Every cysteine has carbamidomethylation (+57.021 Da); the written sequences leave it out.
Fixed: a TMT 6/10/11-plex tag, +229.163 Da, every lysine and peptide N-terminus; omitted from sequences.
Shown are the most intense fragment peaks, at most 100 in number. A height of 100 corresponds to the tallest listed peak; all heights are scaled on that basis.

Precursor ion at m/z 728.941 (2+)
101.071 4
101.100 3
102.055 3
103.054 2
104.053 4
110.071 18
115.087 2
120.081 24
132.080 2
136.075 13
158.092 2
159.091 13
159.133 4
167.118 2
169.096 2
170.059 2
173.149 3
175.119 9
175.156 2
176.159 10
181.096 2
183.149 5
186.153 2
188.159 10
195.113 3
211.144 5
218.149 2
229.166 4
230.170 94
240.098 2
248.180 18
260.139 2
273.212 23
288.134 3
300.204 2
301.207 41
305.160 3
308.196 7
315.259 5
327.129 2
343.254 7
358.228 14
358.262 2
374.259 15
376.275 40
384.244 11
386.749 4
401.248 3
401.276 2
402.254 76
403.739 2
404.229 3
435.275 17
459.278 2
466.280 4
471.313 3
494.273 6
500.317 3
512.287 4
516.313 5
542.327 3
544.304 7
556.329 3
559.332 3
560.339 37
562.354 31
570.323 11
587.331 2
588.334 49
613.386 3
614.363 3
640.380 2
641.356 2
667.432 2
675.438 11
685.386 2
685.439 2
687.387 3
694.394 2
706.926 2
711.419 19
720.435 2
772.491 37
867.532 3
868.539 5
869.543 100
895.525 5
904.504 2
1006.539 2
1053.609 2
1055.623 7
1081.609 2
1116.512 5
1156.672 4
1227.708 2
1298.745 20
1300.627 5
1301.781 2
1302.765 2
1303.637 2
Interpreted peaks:
159.09: Imm-W
167.12: internal-PP-CO
183.15: internal-PL-CO
195.11: internal-PP
211.14: internal-PL
230.17: intact tag
260.14: internal-TW-CO
273.21: a_1
288.13: internal-TW
301.21: b_1
308.20: internal-PPL
358.26: y_1-H2O
374.26: a_2
376.28: y_1
384.24: b_2-H2O
386.75: y_4++
402.25: b_2
435.28: y_5++
494.27: internal-WPPL
560.34: a_3
562.35: y_2
570.32: b_3-H2O
588.33: b_3
675.44: y_3
685.39: b_4
772.49: y_4
867.53: a_6
869.54: y_5
895.53: b_6
1053.61: a_7
1055.62: y_6
1081.61: b_7
1156.67: y_7
Proposed peptides:
  ATWPPLWK 0.99
Mods: only the fixed ones; Formula: C67[13C]8H111N13[15N]2O14; Matched intensity: 68%; Source protein: Glutathione S-transferase rho (LOC102075633, A0A669E3P7); Protein positions: 212-219; Organism: Oreochromis niloticus; Residues the ladder does not order: none

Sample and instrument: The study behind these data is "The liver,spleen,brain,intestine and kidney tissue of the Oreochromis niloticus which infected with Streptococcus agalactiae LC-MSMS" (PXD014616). The sample under study is from Oreochromis niloticus niloticus. The peptides come from proteins digested with trypsin. Acquired on Q Exactive with HCD.